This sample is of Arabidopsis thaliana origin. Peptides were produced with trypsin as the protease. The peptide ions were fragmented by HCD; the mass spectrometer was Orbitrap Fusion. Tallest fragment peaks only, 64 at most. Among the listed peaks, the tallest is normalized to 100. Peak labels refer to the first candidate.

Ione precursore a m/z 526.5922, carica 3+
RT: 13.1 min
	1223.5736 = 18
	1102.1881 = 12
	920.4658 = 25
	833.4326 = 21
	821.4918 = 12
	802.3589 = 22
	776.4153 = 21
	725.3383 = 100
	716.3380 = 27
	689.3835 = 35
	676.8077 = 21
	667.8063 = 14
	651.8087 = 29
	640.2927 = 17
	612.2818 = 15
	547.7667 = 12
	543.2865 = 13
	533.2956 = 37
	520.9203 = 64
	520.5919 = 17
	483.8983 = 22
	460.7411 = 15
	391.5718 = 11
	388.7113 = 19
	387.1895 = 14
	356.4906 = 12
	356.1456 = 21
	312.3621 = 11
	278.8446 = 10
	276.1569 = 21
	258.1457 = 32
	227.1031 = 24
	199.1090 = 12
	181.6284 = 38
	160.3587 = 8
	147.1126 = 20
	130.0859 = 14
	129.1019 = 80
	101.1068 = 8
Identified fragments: 147.1126 is y_1 | 276.1569 is y_2 | 533.2956 is y_4 | 689.3835 is y_6 | 776.4153 is y_7 | 388.7113 is y_7^2 | 833.4326 is y_8 | 920.4658 is y_9 | 460.7411 is y_9^2 | 547.7667 is y_11^2 | 1223.5736 is y_12 | 612.2818 is y_12^2 | 676.8077 is y_13^2 | 725.3383 is y_14^2 | 483.8983 is y_14^3 | 802.3589 is b_8 | 651.8087 is b_13^2 | 716.3380 is b_14^2 | 129.1019 is y_1-18 | 130.0859 is y_1-17 | 258.1457 is y_2-18 | 387.1895 is y_3-18 | 667.8063 is y_13-18^2 | 640.2927 is b_6-18 | 101.1068 is a_1 | 520.5919 is parent-18^3 | 520.9203 is parent-17^3 | 199.1090 is internal PE-28 | 227.1031 is internal PE | 356.1456 is internal PEE
Top candidate: KPEESSSGSGVKEEK (high)
PTMs: none
Chemical formula: C64H108N18O28
Calculated mass: 1576.7580 Da
Matched intensity: 86%
Cleavages seen: 11 of 14
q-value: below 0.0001
Precursor neutral mass: 1576.755 Da
Order taken from the database: G10-V11, K12-E13